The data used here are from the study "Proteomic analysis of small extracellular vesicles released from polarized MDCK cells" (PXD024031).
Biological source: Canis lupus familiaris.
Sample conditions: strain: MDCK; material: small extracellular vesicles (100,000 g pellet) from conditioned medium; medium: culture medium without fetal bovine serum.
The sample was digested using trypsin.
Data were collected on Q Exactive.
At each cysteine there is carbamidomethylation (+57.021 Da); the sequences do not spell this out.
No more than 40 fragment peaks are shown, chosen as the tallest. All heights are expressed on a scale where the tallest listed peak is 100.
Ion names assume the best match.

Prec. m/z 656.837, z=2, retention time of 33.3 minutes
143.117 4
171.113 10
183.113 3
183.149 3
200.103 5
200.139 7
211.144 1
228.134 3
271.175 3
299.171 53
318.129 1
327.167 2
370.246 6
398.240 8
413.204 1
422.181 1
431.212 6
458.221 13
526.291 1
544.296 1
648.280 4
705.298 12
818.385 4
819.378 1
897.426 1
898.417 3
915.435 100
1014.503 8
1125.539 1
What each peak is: 422.181 y3 +CSR | 648.280 y5 +PE | 705.298 y6 +G | 818.385 y7 +L | 915.435 y8 +P | 458.221 y8^2 | 1014.503 y9 +V | 171.113 b2 +VA | 299.171 b3 +Q | 398.240 b4 +V | 897.426 y8-18 | 898.417 y8-17 | 1125.539 y10-17 | 143.117 a2 | 271.175 a3 | 370.246 a4 | 183.149 internal PL-28 | 200.103 internal AQ | 200.139 internal QV-28 | 211.144 internal PL | 228.134 internal QV
Putative peptide: VAQVPLGPECSR
Match confidence: high
Molecular formula: C55H93N17O18S; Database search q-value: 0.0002; Residues whose order the peaks leave open: V1-A2, P8-E9, C10-R12